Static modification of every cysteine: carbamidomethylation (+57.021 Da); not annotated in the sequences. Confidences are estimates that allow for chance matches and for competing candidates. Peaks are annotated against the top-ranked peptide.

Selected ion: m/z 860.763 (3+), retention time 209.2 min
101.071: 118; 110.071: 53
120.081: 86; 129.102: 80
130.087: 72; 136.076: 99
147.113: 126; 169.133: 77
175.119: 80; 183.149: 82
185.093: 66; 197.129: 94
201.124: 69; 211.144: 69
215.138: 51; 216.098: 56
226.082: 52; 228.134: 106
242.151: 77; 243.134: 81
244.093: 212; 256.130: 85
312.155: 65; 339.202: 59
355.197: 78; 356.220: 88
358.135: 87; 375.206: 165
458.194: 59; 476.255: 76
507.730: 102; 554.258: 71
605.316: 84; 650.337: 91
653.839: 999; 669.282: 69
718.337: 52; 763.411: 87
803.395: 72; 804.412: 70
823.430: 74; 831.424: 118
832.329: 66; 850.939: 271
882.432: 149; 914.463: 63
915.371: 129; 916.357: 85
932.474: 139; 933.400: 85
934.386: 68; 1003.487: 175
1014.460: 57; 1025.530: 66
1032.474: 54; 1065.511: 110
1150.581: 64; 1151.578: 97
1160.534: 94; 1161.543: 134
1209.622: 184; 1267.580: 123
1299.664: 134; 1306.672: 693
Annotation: 147.11 (y(1)+), 375.21 (y(3)+), 476.26 (y(4)+), 823.43 (y(7)+), 1025.53 (y(9)+), 1209.62 (y(11)+), 605.32 (y(11)++), 1306.67 (y(12)+), 653.84 (y(12)++), 244.09 (b(2)+), 358.14 (b(3)+), 554.26 (b(5)+), 669.28 (b(6)+), 933.40 (b(8)+), 1032.47 (b(9)+), 1160.53 (b(10)+), 129.10 (y(1)-H2O+), 130.09 (y(1)-NH3+), 226.08 (b(2)-H2O+), 915.37 (b(8)-H2O+), 916.36 (b(8)-NH3+), 1014.46 (b(9)-H2O+), 216.10 (a(2)+), 169.13 (int. PV-CO), 183.15 (int. IP-CO), 185.09 (int. PS), 197.13 (int. PV), 201.12 (int. TV), 211.14 (int. IP), 215.14 (int. IT), 228.13 (int. VQ), 242.15 (int. QI), 312.16 (int. PVD), 339.20 (int. QIP), 101.07 (immonium Q), 136.08 (immonium Y), 1161.54 (b(10)+ iso1)
Best match: NENPVDYTVQIPPSTTYAITPMK via the M+1 peak
Match confidence: 0.90
Close rivals: none
Calculated mass: 2578.2625 Da; Cleavages seen: 14 of 22; Measured neutral mass: 2579.267 Da (M+1 peak); Residues the ladder does not order: N1-E2, P4-V5, Y7-T8, P13-S14, Y17-I19, P21-M22

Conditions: The sample was sourced from Homo sapiens. Conditions of this sample: material: cell line; strain: A2780. The protein sample was treated with trypsin for digestion. Fragmentation = HCD.